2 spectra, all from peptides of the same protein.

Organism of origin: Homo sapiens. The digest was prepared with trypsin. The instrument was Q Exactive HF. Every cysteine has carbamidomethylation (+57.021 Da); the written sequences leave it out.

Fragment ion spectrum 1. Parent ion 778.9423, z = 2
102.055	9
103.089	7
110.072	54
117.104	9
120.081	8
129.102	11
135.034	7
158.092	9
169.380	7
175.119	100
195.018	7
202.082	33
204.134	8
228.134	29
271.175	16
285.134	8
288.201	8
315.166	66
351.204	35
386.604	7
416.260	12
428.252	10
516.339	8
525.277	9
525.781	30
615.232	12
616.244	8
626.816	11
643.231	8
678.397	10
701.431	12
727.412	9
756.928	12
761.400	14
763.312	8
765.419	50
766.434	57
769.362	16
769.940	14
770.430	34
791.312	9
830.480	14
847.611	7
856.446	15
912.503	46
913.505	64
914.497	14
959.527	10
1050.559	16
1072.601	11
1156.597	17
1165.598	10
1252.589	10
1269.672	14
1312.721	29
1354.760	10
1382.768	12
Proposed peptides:
- VQTRLEETQALLR [secure]
Labelled peaks: y1 at 175.12, y2 at 288.20, y6 at 701.43, y7 at 830.48, y8 at 959.53, y9 at 1072.60, b2 at 228.13, b6 at 727.41, b7 at 856.45, b10 at 1156.60, b11 at 1269.67, b12 at 1382.77, y1-NH3 at 158.09, y2-NH3 at 271.18, y11-NH3 at 1312.72, prec-H2O^2 at 769.94, prec-NH3^2 at 770.43, E immonium at 102.06

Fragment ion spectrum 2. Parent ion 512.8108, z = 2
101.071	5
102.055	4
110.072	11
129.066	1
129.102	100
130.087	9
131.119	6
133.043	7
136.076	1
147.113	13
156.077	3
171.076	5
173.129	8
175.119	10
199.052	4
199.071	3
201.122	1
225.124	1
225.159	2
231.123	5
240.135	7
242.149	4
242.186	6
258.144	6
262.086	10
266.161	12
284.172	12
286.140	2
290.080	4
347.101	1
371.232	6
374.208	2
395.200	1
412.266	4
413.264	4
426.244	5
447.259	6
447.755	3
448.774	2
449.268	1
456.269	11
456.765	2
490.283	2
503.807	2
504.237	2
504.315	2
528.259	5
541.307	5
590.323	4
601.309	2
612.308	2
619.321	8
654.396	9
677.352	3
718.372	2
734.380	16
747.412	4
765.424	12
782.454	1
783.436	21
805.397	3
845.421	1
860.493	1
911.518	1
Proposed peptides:
- LKELEKHK [secure]
Labelled peaks: y1 at 147.11, y2 at 284.17, y3 at 412.27, y4 at 541.31, y5 at 654.40, y6 at 783.44, y7 at 911.52, y7^2 at 456.27, b2 at 242.19, b3 at 371.23, y1-H2O at 129.10, y1-NH3 at 130.09, y2-H2O at 266.16, y6-H2O at 765.42, y7-H2O^2 at 447.26, y7-NH3^2 at 447.76, b2-NH3 at 225.16, b7-H2O at 860.49, prec-H2O^2 at 503.81, E immonium at 102.06, H immonium at 110.07

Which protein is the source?
Dynactin subunit 1 (DCTN1, Q14203).

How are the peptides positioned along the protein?
LKELEKHK (245-252), VQTRLEETQALLR (994-1006).

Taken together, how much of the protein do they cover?
Together they cover 21 out of 1278 residues (2%).